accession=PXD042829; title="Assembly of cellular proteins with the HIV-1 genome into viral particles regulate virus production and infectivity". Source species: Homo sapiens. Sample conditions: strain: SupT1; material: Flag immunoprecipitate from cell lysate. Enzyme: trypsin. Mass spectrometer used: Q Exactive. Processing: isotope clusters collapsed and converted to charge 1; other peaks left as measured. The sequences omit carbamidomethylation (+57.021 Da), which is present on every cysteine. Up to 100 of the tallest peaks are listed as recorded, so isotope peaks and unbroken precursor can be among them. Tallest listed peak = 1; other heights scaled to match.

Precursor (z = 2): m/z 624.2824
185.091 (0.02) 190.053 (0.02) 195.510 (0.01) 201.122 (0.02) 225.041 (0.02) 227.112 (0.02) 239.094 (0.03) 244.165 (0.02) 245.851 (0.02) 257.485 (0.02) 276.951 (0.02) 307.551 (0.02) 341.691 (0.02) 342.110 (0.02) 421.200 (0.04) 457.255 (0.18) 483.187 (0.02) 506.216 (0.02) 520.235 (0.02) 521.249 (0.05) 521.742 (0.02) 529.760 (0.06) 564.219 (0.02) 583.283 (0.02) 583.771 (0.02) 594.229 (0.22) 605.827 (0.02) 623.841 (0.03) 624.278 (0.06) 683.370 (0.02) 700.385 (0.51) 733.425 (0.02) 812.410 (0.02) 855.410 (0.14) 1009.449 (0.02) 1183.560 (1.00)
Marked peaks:
y4 457.255
y6 +SR 700.385
y9 2+ +WGD 529.760
b1 +[Acetyl]-M[Oxidation] 190.053
y6-NH3 683.370
y6-H2O 2+ 341.691
y8-NH3 855.410
y9-NH3 2+ 521.249
b9-CH4SO 1009.449
prec 2+ 624.278
Ranked matches:
#1 [Acetyl]-M[Oxidation]WGDSRPANR | 90%
Chemical formula: C51H78N18O17S; Calculated monoisotopic mass: 1246.5513 Da; Mass error: -0.8 ppm; Matched intensity: 39%; Source protein: RNA-binding protein 6 (RBM6, P78332); Protein positions: 1-10; Species: Homo sapiens